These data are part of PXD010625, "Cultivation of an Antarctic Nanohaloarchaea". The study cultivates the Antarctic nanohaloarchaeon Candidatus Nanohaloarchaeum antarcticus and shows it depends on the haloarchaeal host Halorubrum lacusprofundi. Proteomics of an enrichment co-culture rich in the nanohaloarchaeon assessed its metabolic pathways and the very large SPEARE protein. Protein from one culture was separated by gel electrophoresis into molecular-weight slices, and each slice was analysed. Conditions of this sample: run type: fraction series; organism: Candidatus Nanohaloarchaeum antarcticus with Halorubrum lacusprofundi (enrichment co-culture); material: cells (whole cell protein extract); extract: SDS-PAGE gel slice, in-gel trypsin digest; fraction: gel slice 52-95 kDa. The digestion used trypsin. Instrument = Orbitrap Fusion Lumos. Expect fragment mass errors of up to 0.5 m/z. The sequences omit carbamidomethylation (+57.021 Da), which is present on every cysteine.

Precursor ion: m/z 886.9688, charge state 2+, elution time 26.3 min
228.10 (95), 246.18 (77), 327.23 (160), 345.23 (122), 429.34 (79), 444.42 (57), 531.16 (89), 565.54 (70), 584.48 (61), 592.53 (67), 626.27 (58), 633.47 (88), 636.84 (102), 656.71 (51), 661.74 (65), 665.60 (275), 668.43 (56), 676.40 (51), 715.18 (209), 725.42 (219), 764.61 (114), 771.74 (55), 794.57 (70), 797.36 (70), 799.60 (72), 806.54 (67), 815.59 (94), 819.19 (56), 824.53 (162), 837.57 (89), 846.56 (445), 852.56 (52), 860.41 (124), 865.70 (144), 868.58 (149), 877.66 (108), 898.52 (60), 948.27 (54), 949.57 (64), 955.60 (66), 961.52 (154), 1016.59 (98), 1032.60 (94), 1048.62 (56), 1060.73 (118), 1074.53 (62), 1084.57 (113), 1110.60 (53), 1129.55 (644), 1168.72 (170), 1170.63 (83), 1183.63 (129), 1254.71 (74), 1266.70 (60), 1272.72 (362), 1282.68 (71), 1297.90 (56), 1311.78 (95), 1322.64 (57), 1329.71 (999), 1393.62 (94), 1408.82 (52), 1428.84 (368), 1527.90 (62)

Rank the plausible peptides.
GSTVVGPDVHVGHGVEVK, probability 99%

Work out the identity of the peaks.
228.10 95 b3-18
246.18 77 ?
327.23 160 b4-18
345.23 122 b4
429.34 79 ?
444.42 57 b5
531.16 89 ?
565.54 70 ?
584.48 61 ?
592.53 67 ?
626.27 58 ?
633.47 88 ?
636.84 102 y12^2
656.71 51 ?
661.74 65 ?
665.60 275 y13^2
668.43 56 y6
676.40 51 ?
715.18 209 y14^2
725.42 219 y7
764.61 114 y15^2 or b16^2
771.74 55 ?
794.57 70 b9-18
797.36 70 ?
799.60 72 ?
806.54 67 y8-18
815.59 94 ?
819.19 56 ?
824.53 162 y8
837.57 89 ?
846.56 445 ?
852.56 52 ?
860.41 124 ?
865.70 144 ?
868.58 149 ?
877.66 108 ?
898.52 60 ?
948.27 54 ?
949.57 64 b10
955.60 66 ?
961.52 154 y9
1016.59 98 ?
1032.60 94 ?
1048.62 56 b11
1060.73 118 y10
1074.53 62 ?
1084.57 113 ?
1110.60 53 ?
1129.55 644 ?
1168.72 170 ?
1170.63 83 ?
1183.63 129 ?
1254.71 74 y12-18
1266.70 60 ?
1272.72 362 y12
1282.68 71 b14-17
1297.90 56 ?
1311.78 95 y13-18
1322.64 57 ?
1329.71 999 y13
1393.62 94 ?
1408.82 52 ?
1428.84 368 y14
1527.90 62 ?